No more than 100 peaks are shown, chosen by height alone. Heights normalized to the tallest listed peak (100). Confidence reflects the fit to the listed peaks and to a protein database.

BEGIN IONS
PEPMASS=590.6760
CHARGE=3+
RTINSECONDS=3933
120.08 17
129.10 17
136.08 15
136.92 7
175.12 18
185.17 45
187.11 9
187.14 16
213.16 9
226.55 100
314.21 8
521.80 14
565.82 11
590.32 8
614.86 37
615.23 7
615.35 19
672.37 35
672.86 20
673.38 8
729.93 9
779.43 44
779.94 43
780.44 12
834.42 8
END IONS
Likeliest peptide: LVTIDVSPTIAESIRR
Certainty: 0.65
Runners-up: IVTIDVSPTIAESIRR 0.25
I/L variants: identical fragment masses.
Peak assignments for the leading candidate: a2 185.17 | y14++ 779.43 | y14++ iso1 779.94 | y11++ 614.86 | y12++ 672.37 | y11++ iso1 615.35 | y1 175.12 | y9++ 521.80 | y14++ iso2 780.44 | internal VS 187.11 | b2 213.16 | b3 314.21

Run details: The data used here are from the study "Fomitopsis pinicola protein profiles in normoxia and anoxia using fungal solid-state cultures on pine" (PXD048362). This sample is of Fomitopsis pinicola origin. The proteins were cleaved with trypsin. Tandem mass spectra were obtained on Orbitrap Exploris 480.